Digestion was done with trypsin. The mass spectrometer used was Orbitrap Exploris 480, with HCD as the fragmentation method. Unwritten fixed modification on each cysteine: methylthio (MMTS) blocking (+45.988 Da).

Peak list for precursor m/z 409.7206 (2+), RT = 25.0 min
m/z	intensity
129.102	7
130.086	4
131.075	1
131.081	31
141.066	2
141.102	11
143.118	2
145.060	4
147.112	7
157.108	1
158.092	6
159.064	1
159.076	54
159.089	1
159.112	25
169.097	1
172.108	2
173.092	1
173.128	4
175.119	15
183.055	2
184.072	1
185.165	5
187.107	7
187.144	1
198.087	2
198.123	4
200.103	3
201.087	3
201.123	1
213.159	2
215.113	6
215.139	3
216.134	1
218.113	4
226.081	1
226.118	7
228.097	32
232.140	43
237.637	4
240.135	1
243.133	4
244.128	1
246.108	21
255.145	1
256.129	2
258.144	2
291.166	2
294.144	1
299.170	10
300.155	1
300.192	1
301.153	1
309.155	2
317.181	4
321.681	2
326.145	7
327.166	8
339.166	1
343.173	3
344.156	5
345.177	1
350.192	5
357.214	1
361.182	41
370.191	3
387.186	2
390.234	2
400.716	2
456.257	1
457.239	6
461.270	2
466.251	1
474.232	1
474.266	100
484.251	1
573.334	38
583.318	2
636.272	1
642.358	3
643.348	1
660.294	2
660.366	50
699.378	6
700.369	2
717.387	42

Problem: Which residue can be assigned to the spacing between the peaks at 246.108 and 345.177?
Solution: gap=99.069; residue=valine (V); residue mass=99.068

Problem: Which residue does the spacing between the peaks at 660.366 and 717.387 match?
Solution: The interval measures 57.021 and matches glycine (G), residue mass 57.021.

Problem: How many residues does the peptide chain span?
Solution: Peptide length = 8 residues.

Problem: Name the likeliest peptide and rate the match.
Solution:
* TGSVIEGR (prob. 0.99)

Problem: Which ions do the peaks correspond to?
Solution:
131.081 → a2
141.066 → b2-18
145.060 → int(GS)
157.108 → y1-18
158.092 → y1-17
159.076 → b2
159.112 → int(SV-28)
169.097 → int(SV-18)
175.119 → y1
185.165 → int(VI-28)
187.107 → int(SV)
213.159 → int(VI)
215.113 → y2-17
215.139 → int(IE-28)
218.113 → a3
226.118 → int(GSV-18)
228.097 → b3-18
232.140 → y2
237.637 → y4^2
243.133 → int(IE)
244.128 → int(GSV)
246.108 → b3
300.155 → int(IEG)
300.192 → int(SVI)
317.181 → a4
321.681 → y6-18^2
327.166 → b4-18
343.173 → y3-18
344.156 → y3-17
345.177 → b4
350.192 → y7-18^2
357.214 → int(GSVI)
361.182 → y3
400.716 → parent-18^2
456.257 → y4-18
457.239 → y4-17
474.266 → y4
573.334 → y5
642.358 → y6-18
660.366 → y6
699.378 → y7-18
717.387 → y7

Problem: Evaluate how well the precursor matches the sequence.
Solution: A theoretical m/z of 409.7220 puts the error at -3.3 ppm.

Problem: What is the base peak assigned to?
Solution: The identity of the m/z 474.266 peak is y4: the last 4 residues (IEGR), charge 1+.

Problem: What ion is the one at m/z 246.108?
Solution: Ion: b3. m/z: 246.108. Corresponds to the first 3 residues (TGS), charge 1+.